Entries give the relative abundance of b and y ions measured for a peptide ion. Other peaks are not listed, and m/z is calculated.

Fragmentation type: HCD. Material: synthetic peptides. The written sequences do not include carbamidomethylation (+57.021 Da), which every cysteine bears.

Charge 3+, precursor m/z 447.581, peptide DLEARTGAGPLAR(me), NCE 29
(189.135,60) y1
(229.118,70) b2
(235.658,50) y4++
(260.172,20) y2
(373.256,40) y3
(456.772,30) y9++
(470.309,50) y4
(492.291,360) y10++
(527.330,40) y5
(556.812,1000) y11++
(655.389,20) y7
(686.347,10) b6
(756.436,30) y8
(871.427,20) b9

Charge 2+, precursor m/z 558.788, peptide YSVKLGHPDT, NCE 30
(120.066,36) y1
(235.092,48) y2
(251.103,238) b2
(332.145,1000) y3
(384.206,83) y7++
(393.219,71) b7++
(433.740,190) y8++
(441.745,24) b8++
(469.204,48) y4
(477.256,310) y9++
(478.266,36) b4
(499.259,512) b9++
(526.226,155) y5
(591.350,83) b5
(639.310,262) y6
(648.372,71) b6
(767.405,345) y7
(785.430,607) b7
(866.473,155) y8
(953.505,107) y9

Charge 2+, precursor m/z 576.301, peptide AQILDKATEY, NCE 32
(182.081,240) y1
(200.103,1000) b2
(311.124,20) y2
(313.187,180) b3
(426.271,10) b4
(483.209,20) y4
(611.304,100) y5
(669.393,20) b6
(726.330,200) y6
(740.430,50) b7
(839.415,310) y7
(841.478,50) b8
(952.499,320) y8
(970.520,40) b9

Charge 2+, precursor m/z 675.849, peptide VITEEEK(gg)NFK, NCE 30
(147.113,60) y1
(213.160,340) b2
(294.181,50) y2
(314.207,70) b3
(408.224,110) y3
(443.250,20) b4
(454.727,10) y6++
(519.249,20) y7++
(569.772,260) y8++
(626.314,70) y9++
(650.362,130) y4
(779.405,150) y5
(908.447,310) y6
(943.473,10) b7
(1037.490,240) y7
(1138.537,1000) y8
(1251.622,40) y9

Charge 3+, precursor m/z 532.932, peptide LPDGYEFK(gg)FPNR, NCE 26
(175.119,30) y1
(193.611,70) y3++
(211.144,40) b2
(267.145,100) y4++
(289.162,30) y2
(326.171,20) b3
(383.193,10) b4
(386.215,760) y3
(388.214,100) y5++
(461.748,100) y6++
(526.270,10) y7++
(532.756,80) b8++
(533.283,1000) y4
(546.256,40) b5
(606.290,40) b9++
(607.801,10) y8++
(636.312,30) y9++
(675.298,110) b6
(693.826,90) y10++
(742.352,470) y11++
(775.421,80) y5
(822.367,70) b7
(922.489,30) y6
(1051.532,20) y7
(1064.505,30) b8
(1211.573,10) b9

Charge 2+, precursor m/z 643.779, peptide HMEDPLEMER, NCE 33
(175.119,150) y1
(269.107,480) b2
(304.162,30) y2
(398.149,50) b3
(435.202,80) y3
(513.176,260) b4
(564.245,30) y4
(677.329,20) y5
(774.381,1000) y6
(852.356,30) b7
(889.408,140) y7
(1018.451,440) y8
(1112.439,20) b9
(1149.491,390) y9

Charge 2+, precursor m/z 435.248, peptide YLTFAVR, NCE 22
(175.119,20) y1
(274.187,10) y2
(277.155,250) b2
(297.174,30) y5++
(345.224,80) y3
(378.202,40) b3
(492.293,150) y4
(593.341,1000) y5
(706.425,100) y6

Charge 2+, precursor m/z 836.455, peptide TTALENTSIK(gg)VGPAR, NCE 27
(175.119,70) y1
(203.103,90) b2
(274.140,400) b3
(343.209,210) y3
(387.224,220) b4
(400.230,1000) y4
(499.299,440) y5
(516.266,170) b5
(578.825,30) y10++
(630.309,90) b6
(643.347,90) y11++
(699.889,210) y12++
(731.357,120) b7
(735.407,270) y13++
(741.437,660) y6
(785.931,80) y14++
(854.521,300) y7
(931.473,40) b9
(941.553,730) y8
(1042.600,590) y9
(1156.643,970) y10
(1173.611,90) b10
(1272.679,150) b11
(1285.686,850) y11
(1329.701,30) b12
(1398.770,170) y12
(1469.807,110) y13

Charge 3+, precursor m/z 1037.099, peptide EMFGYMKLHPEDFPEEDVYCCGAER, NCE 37
(175.119,524) y1
(261.090,488) b2
(375.199,71) y3
(432.220,226) y4
(592.251,405) y5
(628.244,95) b5
(752.281,560) y6
(887.379,60) b7
(915.345,1000) y7
(1000.463,131) b8
(1014.413,858) y8
(1129.440,464) y9
(1137.522,155) b9
(1258.483,381) y10
(1339.539,48) b21++
(1387.525,345) y11
(1484.578,786) y12
(1631.646,262) y13
(1746.673,71) y14
(1875.716,71) y15
(1972.769,131) y16

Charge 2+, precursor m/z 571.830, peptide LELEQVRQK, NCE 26
(147.113,60) y1
(243.134,730) b2
(275.171,40) y2
(329.703,10) y5++
(356.218,130) b3
(394.225,40) y6++
(431.272,210) y3
(450.767,1000) y7++
(485.261,80) b4
(498.777,20) b8++
(515.288,350) y8++
(530.341,180) y4
(613.319,50) b5
(658.399,300) y5
(712.388,30) b6
(787.442,360) y6
(868.489,80) b7
(900.526,530) y7
(996.547,70) b8
(1029.569,60) y8

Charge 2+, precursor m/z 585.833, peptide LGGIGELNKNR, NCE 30
(171.113,80) b2
(175.119,60) y1
(228.134,340) b3
(341.218,70) b4
(415.728,240) y7++
(417.257,50) y3
(472.270,190) y8++
(500.780,500) y9++
(527.282,70) b6
(529.291,890) y10++
(531.300,220) y4
(644.384,230) y5
(773.426,170) y6
(830.448,1000) y7
(1000.553,70) y9
(1057.575,130) y10

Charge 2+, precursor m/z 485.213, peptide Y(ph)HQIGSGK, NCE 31
(147.113,310) y1
(204.134,210) y2
(291.166,110) y3
(348.188,360) y4
(363.698,560) y7++
(381.096,1000) b2
(461.272,320) y5
(509.154,540) b3
(589.330,310) y6
(622.238,70) b4
(679.260,80) b5
(823.313,90) b7

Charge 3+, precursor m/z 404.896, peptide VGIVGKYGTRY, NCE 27
(157.097,80) b2
(270.181,70) b3
(394.208,80) y6++
(422.719,260) y7++
(439.230,10) y3
(472.253,520) y8++
(496.251,180) y4
(528.795,180) y9++
(557.306,1000) y10++
(659.315,340) y5
(787.410,50) y6
(844.431,250) y7
(943.500,90) y8